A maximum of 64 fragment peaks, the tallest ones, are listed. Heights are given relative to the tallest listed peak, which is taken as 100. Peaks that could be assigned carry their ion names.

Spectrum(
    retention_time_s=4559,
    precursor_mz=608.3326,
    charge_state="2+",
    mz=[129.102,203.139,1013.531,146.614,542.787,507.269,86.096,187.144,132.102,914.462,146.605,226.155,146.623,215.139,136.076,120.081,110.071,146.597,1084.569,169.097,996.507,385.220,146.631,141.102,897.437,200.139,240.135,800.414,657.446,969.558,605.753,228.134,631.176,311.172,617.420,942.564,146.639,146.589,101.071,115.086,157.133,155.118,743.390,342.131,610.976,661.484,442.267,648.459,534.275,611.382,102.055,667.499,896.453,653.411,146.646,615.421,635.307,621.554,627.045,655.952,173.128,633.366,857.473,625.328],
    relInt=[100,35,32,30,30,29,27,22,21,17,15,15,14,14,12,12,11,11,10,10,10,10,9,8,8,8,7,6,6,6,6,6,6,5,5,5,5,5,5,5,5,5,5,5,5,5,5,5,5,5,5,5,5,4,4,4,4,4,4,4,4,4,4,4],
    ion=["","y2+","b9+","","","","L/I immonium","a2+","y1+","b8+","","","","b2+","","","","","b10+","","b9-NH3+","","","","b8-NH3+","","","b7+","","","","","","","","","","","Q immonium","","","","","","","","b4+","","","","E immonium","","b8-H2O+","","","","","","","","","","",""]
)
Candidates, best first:
#1 TLLNTQENVAL: 99%
Modifications: none | Calculated mass: 1214.6507 Da | Explained intensity: 31% | Bonds covered: 6 of 10

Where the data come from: This sample is of Homo sapiens origin. Sample conditions: run type: fraction series; strain: SK-N-MC expressing HLA-A*02:01; material: cells; health: Ewing sarcoma; treatment: interferon gamma; dose: 100 IU/mL; time: 24 h; extract: HLA class I peptides (bb7.2 immunoprecipitation); fraction: 10. Peptides analyzed as is, no protease digest. Fragment spectra were generated by HCD and measured on Orbitrap Fusion.